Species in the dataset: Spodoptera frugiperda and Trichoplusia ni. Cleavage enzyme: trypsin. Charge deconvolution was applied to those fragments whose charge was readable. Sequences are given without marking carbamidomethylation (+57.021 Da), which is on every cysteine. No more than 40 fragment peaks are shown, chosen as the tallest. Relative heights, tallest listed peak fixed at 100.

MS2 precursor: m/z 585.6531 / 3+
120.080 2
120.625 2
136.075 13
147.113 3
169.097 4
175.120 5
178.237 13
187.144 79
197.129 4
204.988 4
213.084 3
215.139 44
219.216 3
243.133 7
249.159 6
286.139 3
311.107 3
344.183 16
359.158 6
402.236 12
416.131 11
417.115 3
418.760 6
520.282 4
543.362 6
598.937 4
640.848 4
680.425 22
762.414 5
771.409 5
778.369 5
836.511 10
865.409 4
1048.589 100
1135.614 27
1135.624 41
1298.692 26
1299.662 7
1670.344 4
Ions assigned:
mz,ion
175.120,y1+
543.362,y5+
680.425,y6+
836.511,y8+
418.760,y8++
1048.589,y10+
1135.624,y11+
1298.692,y12+
215.139,b2+
344.183,b3+
640.848,y12-H2O++
197.129,b2-H2O+
187.144,a2+
243.133,IE internal
136.075,immonium Y
Candidates:
1. TIEIYSPDGVHALALR [very high]
Modifications: none
Formula: C79H127N21O24
Explained intensity: 73%
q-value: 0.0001
Precursor neutral mass: 1753.937 Da
Residues whose order the peaks leave open: T1-I2, P7-D8, G9-V10, A12-L15